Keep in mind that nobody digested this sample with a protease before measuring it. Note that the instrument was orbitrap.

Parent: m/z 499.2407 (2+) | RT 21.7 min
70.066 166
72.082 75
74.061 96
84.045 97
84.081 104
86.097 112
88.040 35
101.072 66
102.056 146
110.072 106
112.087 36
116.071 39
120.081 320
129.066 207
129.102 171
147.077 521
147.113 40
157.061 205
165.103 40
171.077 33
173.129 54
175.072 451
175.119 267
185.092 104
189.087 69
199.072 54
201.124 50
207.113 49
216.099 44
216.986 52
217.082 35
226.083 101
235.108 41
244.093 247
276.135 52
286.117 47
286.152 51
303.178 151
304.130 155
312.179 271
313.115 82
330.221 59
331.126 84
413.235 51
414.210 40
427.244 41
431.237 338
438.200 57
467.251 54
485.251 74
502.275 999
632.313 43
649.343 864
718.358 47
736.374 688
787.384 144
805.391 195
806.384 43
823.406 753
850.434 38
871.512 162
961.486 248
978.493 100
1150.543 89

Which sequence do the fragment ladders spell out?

The precursor's neutral mass is 996.467 Da, given m/z 499.2407 and charge 2+.

From the C-terminus, the y series, with water plus one proton (19.018) as its origin:
y1 175.119: +156.101 = R
y2 303.178: +128.059 = Q
y3 431.237: +128.059 = Q
y4 502.275: +71.038 = A
y5 649.343: +147.068 = F
y6 736.374: +87.031 = S
y7 823.406: +87.032 = S
From the final y ion to the full peptide (MH+): 174.07 = perhaps S + S

What the steps support is [174.07]SSFAQQR; they leave the rest open.

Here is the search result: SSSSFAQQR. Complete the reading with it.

Gap 174.07 -> SS (174.064)
Its calculated mass is 996.462 Da, and the precursor gives 996.467.

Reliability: 99%
Peaks accounted for: 502.275: y_4; 649.343: y_5; 823.406: y_7; 736.374: y_6; 147.077: a_2; 175.072: b_2; 431.237: y_3; 120.081: F immonium; 175.119: y_1; 244.093: b_3-H2O; 157.061: b_2-H2O; 805.391: y_7-H2O; 303.178: y_2; 84.045: Q-NH3 immonium; 331.126: b_4-H2O; 485.251: y_4-NH3; 101.072: Q immonium; 286.152: y_2-NH3; 207.113: int SF-CO; 718.358: y_6-H2O; 632.313: y_5-NH3; 806.384: y_7-NH3; 235.108: int SF; 414.210: y_3-NH3; 112.087: R-NH3 immonium